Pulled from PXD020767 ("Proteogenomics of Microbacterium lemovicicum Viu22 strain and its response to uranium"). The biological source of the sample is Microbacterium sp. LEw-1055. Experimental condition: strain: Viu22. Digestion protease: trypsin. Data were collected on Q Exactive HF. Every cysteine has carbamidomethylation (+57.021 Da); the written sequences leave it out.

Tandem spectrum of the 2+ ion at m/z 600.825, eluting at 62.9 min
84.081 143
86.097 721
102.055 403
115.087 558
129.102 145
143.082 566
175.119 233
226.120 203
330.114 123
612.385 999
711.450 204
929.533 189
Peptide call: AAESMVPQVLR
Match probability: 99%
Competing matches: none in contention
PTMs: none
Elemental formula: C51H89N15O16S
Theoretical neutral mass: 1199.6332 Da
Explained intensity: 91%
Bonds covered: 5 of 10
Neutral mass: 1199.635 Da
Residues the ladder does not order: S4-M5, P7-L10
Annotated peaks:
- 86.097: imm. L/I
- 102.055: imm. E
- 115.087: a(2)+
- 143.082: b(2)+
- 175.119: y(1)+
- 226.120: internal PQ
- 612.385: y(5)+
- 711.450: y(6)+
- 929.533: y(8)+